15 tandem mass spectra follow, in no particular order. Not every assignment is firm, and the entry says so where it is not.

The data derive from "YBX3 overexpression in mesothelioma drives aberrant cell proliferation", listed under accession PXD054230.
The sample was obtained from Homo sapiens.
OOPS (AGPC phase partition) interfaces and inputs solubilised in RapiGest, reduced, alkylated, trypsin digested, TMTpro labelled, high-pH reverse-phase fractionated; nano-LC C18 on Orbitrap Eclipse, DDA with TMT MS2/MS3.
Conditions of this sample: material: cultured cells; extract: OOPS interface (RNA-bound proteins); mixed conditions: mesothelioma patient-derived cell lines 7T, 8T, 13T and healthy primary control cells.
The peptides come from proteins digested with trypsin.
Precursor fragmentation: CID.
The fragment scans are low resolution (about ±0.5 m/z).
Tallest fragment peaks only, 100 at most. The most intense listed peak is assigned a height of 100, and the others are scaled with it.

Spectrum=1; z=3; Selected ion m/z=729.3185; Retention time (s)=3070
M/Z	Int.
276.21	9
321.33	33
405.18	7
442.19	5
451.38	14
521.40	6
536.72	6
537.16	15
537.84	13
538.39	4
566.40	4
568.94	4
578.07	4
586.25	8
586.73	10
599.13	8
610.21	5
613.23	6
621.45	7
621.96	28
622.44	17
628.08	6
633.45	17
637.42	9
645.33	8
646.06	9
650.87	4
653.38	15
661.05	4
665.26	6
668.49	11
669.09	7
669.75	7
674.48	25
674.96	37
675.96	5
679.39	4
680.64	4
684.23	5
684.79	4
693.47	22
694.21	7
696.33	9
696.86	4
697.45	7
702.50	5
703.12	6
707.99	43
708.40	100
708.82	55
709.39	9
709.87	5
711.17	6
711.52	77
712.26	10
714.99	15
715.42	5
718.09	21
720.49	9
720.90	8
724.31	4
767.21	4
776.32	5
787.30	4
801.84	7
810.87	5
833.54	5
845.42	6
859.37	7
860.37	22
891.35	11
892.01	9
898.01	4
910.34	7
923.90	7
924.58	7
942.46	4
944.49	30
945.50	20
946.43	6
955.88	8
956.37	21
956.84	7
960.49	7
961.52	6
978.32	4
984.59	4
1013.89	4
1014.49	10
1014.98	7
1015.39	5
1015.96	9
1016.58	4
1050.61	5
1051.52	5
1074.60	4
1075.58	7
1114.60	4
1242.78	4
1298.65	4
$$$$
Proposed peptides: unidentified

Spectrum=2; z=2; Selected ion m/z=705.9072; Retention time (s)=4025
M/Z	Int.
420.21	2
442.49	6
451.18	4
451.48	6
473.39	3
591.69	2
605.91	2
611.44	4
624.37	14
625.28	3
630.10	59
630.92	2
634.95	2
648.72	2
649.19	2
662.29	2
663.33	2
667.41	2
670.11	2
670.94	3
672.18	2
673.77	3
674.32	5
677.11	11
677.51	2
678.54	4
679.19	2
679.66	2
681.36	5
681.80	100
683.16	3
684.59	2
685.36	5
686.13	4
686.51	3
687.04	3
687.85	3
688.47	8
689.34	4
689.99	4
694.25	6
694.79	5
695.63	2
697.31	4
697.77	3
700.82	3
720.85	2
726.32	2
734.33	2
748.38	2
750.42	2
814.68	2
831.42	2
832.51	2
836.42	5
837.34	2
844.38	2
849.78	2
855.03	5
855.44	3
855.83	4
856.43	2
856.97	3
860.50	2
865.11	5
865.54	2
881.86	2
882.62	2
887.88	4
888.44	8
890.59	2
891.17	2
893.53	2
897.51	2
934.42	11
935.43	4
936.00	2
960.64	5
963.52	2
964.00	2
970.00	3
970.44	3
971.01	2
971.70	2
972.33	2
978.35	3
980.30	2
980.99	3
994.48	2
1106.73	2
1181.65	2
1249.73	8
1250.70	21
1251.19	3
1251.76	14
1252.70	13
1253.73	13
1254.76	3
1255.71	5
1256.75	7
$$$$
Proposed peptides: no reliable match

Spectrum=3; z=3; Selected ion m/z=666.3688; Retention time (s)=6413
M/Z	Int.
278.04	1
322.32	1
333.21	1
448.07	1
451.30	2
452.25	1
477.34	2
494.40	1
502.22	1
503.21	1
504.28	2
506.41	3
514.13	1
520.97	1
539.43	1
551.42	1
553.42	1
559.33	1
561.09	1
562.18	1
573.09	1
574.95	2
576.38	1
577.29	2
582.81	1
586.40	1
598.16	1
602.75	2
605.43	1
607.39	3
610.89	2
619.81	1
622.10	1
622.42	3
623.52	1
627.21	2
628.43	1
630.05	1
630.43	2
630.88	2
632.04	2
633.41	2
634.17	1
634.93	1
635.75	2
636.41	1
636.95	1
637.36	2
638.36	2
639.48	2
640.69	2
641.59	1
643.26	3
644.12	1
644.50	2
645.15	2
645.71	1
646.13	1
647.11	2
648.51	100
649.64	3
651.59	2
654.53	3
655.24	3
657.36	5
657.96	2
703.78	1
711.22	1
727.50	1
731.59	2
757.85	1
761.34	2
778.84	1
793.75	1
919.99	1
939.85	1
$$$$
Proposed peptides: unassigned

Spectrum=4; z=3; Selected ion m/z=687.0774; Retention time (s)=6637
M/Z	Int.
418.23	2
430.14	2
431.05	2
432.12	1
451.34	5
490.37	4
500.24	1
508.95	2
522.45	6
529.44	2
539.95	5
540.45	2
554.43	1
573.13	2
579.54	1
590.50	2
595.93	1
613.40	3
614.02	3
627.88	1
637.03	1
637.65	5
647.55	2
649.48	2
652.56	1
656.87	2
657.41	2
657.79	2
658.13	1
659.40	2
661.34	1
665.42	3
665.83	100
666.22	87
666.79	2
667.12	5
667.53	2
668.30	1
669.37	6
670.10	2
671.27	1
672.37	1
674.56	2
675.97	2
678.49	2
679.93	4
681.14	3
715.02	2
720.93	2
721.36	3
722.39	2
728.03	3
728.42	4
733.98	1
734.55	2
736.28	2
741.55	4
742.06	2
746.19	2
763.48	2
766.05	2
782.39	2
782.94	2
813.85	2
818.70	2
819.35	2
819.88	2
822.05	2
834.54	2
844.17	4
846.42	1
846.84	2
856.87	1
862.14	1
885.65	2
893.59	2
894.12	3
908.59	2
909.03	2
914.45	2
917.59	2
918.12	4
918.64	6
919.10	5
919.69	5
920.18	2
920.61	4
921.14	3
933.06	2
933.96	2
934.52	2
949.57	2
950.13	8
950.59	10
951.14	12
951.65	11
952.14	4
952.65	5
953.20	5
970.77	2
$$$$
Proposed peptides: not identified

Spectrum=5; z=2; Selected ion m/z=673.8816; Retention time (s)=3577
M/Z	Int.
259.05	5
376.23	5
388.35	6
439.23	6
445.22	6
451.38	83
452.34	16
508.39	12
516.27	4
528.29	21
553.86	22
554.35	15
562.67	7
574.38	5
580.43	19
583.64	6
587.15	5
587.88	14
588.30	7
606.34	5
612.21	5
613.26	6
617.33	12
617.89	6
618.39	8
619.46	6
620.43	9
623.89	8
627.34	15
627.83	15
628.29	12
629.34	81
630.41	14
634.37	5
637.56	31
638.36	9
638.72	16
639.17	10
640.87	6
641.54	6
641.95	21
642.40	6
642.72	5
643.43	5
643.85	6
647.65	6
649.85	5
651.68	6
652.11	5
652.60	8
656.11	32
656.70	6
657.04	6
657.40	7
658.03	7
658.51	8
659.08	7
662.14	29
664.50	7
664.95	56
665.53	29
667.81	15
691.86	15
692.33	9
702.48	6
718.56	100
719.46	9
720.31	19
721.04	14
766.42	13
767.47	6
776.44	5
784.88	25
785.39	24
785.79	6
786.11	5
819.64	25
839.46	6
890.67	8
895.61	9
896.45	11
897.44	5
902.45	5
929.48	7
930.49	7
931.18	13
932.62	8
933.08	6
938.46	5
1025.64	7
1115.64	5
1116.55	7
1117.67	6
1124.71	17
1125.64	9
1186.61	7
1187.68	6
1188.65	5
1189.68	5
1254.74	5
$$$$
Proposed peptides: {"(ac)-ATGANATPLGK(tmtpro)": 0.60}
Annotated peaks:
- 439.23: b5-H2O
- 451.38: y1
- 452.34: y1 iso1
- 508.39: y2
- 528.29: b6
- 617.33: y10²⁺
- 629.34: b7
- 630.41: b7 iso1
- 664.95: precursor-H2O²⁺
- 718.56: y4
- 719.46: y4 iso1
- 819.64: y5
- 839.46: b9
- 890.67: y6
- 896.45: b10
- 897.44: b10 iso1
- 1115.64: y9-NH3

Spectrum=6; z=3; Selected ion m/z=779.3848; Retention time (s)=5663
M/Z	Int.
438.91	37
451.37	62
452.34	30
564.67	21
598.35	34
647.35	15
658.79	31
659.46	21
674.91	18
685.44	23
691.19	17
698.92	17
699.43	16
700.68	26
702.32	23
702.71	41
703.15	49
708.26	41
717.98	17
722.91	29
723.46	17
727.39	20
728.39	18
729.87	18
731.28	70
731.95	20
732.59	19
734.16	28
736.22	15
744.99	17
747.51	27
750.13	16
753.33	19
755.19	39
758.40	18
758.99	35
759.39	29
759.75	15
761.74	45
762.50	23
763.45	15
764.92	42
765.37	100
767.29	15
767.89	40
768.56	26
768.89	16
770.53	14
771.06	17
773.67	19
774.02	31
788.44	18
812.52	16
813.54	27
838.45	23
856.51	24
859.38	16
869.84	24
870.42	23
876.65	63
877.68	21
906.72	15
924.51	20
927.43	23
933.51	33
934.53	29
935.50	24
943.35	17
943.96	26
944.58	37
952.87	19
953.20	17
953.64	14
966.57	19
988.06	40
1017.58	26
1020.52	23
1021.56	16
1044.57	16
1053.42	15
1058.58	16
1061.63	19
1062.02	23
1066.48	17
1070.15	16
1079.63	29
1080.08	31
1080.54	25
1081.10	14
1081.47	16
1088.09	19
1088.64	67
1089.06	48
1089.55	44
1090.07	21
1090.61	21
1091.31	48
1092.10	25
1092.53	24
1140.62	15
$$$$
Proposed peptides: not identified

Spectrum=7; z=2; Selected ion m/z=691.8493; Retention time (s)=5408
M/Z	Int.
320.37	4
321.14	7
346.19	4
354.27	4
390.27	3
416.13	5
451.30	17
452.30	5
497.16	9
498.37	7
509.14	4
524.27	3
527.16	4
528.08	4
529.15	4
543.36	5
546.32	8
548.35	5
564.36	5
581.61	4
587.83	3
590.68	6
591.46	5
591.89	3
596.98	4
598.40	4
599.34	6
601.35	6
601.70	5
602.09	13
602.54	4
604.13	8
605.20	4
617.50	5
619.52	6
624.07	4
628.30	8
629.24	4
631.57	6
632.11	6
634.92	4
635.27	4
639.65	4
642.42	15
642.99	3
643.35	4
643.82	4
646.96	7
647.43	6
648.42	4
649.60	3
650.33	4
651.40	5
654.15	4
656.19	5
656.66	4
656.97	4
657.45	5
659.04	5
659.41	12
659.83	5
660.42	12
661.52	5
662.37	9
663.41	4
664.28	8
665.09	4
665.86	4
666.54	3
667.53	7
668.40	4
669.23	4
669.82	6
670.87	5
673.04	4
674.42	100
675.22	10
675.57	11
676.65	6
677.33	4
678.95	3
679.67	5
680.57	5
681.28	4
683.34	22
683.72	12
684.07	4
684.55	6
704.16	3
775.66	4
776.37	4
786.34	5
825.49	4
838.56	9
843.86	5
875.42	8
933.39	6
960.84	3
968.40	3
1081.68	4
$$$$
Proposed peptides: no reliable match

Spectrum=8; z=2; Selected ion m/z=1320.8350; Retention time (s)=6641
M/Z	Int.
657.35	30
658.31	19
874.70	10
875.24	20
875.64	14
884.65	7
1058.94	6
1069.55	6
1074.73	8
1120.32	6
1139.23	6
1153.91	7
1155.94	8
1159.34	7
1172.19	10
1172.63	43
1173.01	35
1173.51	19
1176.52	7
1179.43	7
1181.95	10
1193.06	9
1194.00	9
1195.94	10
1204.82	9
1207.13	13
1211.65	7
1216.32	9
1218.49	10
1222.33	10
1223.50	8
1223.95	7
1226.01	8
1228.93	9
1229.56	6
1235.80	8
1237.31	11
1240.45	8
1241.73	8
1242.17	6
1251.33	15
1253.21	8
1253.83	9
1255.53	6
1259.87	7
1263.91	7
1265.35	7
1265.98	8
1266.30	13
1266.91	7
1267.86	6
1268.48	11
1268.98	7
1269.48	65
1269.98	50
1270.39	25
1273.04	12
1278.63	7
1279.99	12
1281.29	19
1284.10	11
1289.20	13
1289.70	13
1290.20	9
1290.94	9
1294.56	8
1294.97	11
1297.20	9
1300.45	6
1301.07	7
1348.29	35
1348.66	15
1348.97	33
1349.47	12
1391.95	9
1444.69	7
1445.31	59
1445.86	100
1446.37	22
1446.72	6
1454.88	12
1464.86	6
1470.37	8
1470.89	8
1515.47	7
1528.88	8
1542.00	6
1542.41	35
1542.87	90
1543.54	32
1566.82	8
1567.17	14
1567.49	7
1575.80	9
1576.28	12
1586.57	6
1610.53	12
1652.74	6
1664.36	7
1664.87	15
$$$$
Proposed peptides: no reliable match

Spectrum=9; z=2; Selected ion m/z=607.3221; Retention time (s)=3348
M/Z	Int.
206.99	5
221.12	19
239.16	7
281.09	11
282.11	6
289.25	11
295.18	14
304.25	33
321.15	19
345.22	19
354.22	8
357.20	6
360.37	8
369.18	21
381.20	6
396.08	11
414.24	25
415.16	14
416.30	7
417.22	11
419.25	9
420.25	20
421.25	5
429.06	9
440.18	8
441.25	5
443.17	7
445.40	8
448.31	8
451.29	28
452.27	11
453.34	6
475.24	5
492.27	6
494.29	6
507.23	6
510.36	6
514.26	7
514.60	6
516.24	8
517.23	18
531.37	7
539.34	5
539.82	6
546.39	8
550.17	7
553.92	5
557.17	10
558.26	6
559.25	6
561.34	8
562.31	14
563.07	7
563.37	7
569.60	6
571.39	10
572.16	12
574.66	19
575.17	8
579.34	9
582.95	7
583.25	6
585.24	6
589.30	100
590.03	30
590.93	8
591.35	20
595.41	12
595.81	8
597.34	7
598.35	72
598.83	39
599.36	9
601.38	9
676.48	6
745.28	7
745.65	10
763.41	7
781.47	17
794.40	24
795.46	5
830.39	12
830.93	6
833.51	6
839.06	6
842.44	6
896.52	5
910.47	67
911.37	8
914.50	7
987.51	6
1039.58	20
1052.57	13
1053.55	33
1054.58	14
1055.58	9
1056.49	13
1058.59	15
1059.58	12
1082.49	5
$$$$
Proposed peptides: {"(tmtpro)-DTFIEER": 0.50}
Annotated peaks:
- 304.25: y2
- 420.25: b1
- 421.25: b1 iso1
- 546.39: y4
- 598.35: precursor-H2O²⁺
- 763.41: b4-H2O
- 781.47: b4
- 794.40: y6
- 795.46: y6 iso1
- 910.47: b5
- 911.37: b5 iso1
- 1039.58: b6

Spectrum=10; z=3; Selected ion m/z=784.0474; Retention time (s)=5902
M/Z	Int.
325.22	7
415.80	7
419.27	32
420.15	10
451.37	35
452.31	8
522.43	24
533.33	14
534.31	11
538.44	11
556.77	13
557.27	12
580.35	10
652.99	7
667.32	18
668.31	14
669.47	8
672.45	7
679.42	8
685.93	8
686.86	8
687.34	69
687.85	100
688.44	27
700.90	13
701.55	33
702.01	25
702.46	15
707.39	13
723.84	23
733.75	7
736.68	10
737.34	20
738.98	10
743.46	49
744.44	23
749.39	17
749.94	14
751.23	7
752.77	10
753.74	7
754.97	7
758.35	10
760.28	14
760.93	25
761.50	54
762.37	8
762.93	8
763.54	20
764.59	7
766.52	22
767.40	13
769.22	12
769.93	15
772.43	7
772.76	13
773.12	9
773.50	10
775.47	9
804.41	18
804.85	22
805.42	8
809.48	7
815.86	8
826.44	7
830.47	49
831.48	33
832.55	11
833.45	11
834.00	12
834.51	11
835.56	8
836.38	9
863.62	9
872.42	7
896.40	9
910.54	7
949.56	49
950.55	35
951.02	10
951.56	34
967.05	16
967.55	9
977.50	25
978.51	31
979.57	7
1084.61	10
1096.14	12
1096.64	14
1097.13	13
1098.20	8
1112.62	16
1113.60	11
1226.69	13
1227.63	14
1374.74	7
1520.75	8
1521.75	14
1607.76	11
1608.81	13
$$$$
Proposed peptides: no reliable match

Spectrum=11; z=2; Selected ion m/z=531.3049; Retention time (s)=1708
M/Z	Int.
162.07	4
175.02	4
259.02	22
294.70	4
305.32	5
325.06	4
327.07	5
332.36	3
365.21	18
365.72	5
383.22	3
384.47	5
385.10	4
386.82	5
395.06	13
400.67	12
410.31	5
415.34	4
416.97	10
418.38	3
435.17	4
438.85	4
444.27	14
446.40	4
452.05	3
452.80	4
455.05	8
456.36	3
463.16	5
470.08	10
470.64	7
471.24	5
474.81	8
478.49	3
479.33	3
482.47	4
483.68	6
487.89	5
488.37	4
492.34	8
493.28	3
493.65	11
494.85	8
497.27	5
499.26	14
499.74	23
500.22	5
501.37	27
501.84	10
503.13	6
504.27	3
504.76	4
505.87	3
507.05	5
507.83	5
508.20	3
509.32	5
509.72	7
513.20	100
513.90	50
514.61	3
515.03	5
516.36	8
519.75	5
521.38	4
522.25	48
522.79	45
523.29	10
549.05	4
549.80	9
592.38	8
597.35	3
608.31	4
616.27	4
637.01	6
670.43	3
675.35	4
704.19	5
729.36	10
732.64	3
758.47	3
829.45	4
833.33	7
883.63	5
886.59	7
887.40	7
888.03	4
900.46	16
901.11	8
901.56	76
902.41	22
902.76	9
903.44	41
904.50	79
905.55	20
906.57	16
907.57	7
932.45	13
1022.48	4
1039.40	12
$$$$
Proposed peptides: {"(tmtpro)-STVHASR": 0.50}
Annotated peaks:
- 175.02: y1
- 365.21: b4²⁺
- 400.67: b5²⁺
- 444.27: b6²⁺
- 470.08: y4
- 522.25: precursor-H2O²⁺
- 592.38: b3
- 670.43: y6
- 729.36: b4

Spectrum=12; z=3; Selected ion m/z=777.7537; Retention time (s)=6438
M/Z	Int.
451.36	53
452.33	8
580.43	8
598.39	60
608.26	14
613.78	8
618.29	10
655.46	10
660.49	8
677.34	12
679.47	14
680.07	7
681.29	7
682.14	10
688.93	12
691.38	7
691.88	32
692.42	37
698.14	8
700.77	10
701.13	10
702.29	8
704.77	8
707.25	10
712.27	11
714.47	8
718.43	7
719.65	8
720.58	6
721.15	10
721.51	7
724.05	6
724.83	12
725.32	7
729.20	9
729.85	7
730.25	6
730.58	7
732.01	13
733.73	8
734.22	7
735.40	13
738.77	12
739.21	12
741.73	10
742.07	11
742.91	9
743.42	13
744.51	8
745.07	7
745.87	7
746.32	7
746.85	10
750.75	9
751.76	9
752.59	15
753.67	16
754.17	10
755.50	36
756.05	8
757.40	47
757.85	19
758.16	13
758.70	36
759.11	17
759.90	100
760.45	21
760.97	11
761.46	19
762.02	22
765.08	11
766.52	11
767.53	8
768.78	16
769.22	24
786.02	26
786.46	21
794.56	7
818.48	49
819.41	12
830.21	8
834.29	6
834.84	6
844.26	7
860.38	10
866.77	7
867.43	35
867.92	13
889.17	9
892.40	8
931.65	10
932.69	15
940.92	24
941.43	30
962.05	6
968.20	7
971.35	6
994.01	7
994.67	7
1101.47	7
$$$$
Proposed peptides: unassigned

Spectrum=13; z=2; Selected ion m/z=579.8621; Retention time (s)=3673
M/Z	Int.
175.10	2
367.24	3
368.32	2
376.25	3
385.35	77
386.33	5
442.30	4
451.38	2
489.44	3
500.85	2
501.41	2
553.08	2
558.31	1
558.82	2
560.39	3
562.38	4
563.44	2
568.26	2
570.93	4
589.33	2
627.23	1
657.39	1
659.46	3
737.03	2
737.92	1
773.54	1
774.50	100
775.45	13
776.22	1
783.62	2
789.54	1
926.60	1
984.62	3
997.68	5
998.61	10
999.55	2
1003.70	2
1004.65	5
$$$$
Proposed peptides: {"(tmtpro)-AIAVDPIR": 0.70, "(tmtpro)-AIAVDPLR": 0.15}
The I/L forms fit the peaks equally well.
Annotated peaks (best match):
- 175.10: y1
- 367.24: y3-H2O
- 376.25: b1
- 385.35: y3
- 386.33: y3 iso1
- 489.44: b2
- 560.39: b3
- 570.93: precursor-H2O²⁺
- 659.46: b4
- 774.50: b5
- 775.45: b5 iso1
- 984.62: b7

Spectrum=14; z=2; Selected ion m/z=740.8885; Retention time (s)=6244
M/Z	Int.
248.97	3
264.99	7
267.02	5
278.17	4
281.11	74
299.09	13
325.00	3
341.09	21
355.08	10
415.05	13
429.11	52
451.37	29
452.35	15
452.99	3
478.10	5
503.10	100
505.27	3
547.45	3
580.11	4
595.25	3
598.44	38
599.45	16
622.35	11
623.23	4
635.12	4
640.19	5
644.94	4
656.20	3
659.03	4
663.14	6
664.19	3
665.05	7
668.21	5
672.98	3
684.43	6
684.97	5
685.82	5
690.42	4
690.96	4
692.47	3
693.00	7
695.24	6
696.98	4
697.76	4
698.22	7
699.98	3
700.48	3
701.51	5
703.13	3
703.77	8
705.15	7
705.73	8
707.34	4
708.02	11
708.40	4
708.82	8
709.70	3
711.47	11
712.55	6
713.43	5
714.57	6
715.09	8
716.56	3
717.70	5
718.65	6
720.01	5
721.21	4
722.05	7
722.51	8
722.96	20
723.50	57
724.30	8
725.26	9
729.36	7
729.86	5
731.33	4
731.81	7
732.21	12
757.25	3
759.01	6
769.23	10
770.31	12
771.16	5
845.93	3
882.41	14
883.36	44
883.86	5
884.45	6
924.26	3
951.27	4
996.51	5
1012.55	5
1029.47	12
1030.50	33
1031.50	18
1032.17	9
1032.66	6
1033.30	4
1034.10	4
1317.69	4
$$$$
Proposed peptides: none found

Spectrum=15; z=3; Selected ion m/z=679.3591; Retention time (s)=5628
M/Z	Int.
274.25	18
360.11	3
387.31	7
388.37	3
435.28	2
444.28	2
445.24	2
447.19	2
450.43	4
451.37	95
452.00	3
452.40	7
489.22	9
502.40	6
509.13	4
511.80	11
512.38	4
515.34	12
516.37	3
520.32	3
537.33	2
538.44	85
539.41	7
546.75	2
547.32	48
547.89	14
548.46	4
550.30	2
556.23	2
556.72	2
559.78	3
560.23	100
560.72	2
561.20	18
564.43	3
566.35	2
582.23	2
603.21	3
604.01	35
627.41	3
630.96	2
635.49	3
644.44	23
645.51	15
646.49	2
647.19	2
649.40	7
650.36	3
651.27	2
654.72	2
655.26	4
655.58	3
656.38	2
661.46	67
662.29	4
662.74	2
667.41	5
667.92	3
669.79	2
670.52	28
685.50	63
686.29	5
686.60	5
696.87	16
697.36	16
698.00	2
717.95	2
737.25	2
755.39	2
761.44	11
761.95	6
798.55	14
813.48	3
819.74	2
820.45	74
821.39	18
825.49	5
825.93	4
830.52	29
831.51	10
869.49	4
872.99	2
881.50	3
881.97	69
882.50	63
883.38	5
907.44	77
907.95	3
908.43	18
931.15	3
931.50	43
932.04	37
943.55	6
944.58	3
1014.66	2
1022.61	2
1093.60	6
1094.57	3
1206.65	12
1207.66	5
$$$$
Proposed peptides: unassigned